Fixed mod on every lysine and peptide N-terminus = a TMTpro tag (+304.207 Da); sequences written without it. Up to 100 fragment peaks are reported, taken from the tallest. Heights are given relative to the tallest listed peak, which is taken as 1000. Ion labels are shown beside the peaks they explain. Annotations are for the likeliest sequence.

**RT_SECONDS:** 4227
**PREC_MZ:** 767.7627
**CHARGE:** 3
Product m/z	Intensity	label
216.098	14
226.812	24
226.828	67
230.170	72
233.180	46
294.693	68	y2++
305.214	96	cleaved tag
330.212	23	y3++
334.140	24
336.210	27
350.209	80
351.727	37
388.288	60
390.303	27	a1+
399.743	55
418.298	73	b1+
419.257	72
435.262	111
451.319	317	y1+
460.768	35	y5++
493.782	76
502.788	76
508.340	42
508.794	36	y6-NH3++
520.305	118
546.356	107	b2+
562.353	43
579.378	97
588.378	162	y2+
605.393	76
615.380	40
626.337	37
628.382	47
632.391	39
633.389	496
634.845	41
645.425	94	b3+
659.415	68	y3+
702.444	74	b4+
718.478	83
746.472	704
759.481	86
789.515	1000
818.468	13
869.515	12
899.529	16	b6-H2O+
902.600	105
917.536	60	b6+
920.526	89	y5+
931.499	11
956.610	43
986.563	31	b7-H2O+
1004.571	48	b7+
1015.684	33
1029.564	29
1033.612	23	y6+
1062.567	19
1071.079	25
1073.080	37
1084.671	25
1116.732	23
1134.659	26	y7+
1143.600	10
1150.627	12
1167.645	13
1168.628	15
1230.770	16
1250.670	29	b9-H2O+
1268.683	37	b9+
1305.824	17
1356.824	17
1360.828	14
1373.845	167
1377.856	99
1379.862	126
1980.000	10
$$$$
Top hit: LQVGSQSYTIFNAHK, 0.99
Modified residues: only the fixed ones | Formula: C92[13C]14H167N23[15N]4O29 | Backbone bonds with an ion: 12 of 14 | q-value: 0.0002 | Species: Bdellovibrio bacteriovorus
Probable second peptide in the scan: LGSHVAFAANPNFYGK, charge 3, m/z 767.76; its peaks: y2+ 508.34, b3+ 562.35, y4+ 818.47, b6+ 869.52, y6+ 1029.56

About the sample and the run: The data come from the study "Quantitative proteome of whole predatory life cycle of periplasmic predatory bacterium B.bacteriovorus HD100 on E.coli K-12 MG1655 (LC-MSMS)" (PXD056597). Taxonomy: Bdellovibrio bacteriovorus HD100. The sample: strain: HD100 and K-12 MG1655; material: cell pellet; genotype: wild type; medium: Ca/HEPES buffer. Peptides were produced with trypsin as the protease. The instrument in this experiment was Orbitrap Fusion Lumos.